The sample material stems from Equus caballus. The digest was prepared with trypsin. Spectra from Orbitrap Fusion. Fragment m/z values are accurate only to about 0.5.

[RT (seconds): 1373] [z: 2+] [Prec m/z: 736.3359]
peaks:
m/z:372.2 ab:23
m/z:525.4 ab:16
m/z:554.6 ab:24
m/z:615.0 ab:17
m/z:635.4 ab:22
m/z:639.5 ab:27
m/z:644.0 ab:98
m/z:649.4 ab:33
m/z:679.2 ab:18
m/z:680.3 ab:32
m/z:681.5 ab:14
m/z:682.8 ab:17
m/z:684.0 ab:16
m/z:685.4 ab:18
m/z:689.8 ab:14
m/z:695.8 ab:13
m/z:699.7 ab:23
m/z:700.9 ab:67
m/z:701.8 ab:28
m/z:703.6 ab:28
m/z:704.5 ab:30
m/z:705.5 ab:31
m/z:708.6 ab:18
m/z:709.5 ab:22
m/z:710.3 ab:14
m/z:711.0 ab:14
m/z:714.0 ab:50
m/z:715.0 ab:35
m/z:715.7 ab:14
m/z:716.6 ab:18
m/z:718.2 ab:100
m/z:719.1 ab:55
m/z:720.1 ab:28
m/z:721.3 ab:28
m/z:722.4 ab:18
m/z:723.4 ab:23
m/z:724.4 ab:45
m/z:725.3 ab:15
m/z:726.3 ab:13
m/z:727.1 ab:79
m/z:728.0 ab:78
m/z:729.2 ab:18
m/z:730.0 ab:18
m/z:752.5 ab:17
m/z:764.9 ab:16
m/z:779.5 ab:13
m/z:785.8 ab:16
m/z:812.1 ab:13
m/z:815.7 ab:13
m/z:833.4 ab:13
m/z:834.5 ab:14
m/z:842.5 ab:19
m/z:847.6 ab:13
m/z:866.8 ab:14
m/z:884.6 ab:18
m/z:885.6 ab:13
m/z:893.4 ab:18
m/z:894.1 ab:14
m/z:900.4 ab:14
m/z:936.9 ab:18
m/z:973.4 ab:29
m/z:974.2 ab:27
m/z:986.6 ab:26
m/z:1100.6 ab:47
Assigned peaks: 525.4 (y4), 639.5 (y5), 752.5 (y6), 986.6 (y8), 1100.6 (y9), 644.0 (y10++), 372.2 (b3), 833.4 (b7), 727.1 (prec-H2O++)
Best candidate: NAWNSM(ox)LNNYTK
Probability correct: 99%
Elemental formula: C63H94N18O21S
Calculated monoisotopic mass: 1470.6562 Da
Precursor error: +0.7 ppm
Matched intensity: 20%
Bond coverage: 6 of 11
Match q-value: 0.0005